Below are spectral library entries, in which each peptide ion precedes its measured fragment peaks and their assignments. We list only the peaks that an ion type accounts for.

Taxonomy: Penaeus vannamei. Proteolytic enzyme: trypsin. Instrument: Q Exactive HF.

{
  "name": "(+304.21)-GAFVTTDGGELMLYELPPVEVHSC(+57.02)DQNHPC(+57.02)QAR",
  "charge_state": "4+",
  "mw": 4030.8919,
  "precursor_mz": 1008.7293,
  "mz": [104.053, 110.071, 136.076, 175.119, 244.092, 406.198, 423.224, 433.267, 522.291, 580.333, 631.296, 659.353, 677.635, 679.403, 755.306, 768.355, 780.452, 881.498, 967.424, 996.525, 1006.944, 1010.469, 1015.950, 1072.491, 1110.565, 1218.545, 1239.610, 1352.690, 1372.548, 1483.734, 1509.610],
  "intensity": [96, 103, 258, 132, 85, 131, 186, 149, 110, 181, 364, 91, 198, 401, 63, 90, 148, 66, 123, 143, 75, 145, 1000, 93, 85, 93, 409, 142, 78, 74, 83],
  "ann": ["imm(M)", "imm(H)", "imm(Y)", "y1", "internal GGE", "internal LYE", "internal PPVE", "b2", "internal PPVEV", "b3", "y5", "internal PPVEVH", "y17^3+", "b4", "y12^2+", "y6", "b5", "b6", "y16^2+", "b7", "y17-H2O^2+", "y8", "y17^2+", "y18^2+", "b9", "y20^2+", "b10", "b11", "y11", "b12", "y12"]
}
Conf.: confident

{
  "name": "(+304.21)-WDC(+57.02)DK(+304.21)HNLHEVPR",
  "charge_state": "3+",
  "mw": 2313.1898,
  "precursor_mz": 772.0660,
  "mz": [110.071, 112.087, 175.119, 255.144, 272.171, 371.239, 500.284, 501.276, 606.308, 637.344, 657.345, 717.418, 750.433, 766.392, 782.880, 854.939, 864.468, 881.360, 912.455, 912.949, 972.473, 1001.521],
  "intensity": [603, 130, 1000, 305, 848, 599, 235, 147, 542, 374, 122, 503, 308, 385, 235, 227, 398, 451, 126, 166, 142, 216],
  "ann": ["imm(H)", "imm(R-NH3)", "y1", "y2-NH3", "y2", "y3", "y4", "y8^2+", "b2", "y5", "b5^2+", "y9^2+", "y6", "p-NH3^3+", "b7^2+", "y11^2+", "y7", "b4", "y12^2+", "y12^2+ iso1", "b10^2+", "y8"]
}
Conf.: confident

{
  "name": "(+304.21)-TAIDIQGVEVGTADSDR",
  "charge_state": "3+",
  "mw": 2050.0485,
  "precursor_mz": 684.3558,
  "mz": [101.071, 102.055, 158.092, 175.119, 286.138, 360.149, 377.176, 406.255, 477.296, 492.202, 563.241, 590.381, 664.284, 703.294, 704.288, 705.405, 721.309, 802.373, 818.491, 820.376, 931.406, 946.552, 949.417, 1003.574, 1105.510],
  "intensity": [101, 85, 78, 555, 94, 65, 439, 132, 340, 200, 137, 232, 135, 106, 68, 1000, 781, 73, 283, 286, 105, 178, 301, 351, 192],
  "ann": ["imm(Q)", "imm(E)", "y1-NH3", "y1", "internal GVE", "y3-NH3", "y3", "b1", "b2", "y4", "y5", "b3", "y6", "y7-H2O", "y7-NH3", "b4", "y7", "y8-H2O", "b5", "y8", "y9-H2O", "b6", "y9", "b7", "y11"]
}
Conf.: confident

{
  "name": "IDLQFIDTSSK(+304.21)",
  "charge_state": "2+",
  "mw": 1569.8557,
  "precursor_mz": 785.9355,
  "mz": [101.071, 201.123, 229.118, 342.202, 357.176, 376.186, 451.315, 470.263, 504.243, 538.347, 606.336, 617.329, 625.383, 726.430, 823.451, 841.456, 954.540, 1101.610],
  "intensity": [396, 405, 1000, 429, 616, 150, 995, 215, 378, 531, 94, 234, 433, 619, 135, 981, 527, 430],
  "ann": ["imm(Q)", "a2", "b2", "b3", "internal DLQ", "internal FID", "y1", "b4", "internal DLQF", "y2", "y8-H2O^2+", "b5", "y3", "y4", "y5-H2O", "y5", "y6", "y7"]
}
Conf.: confident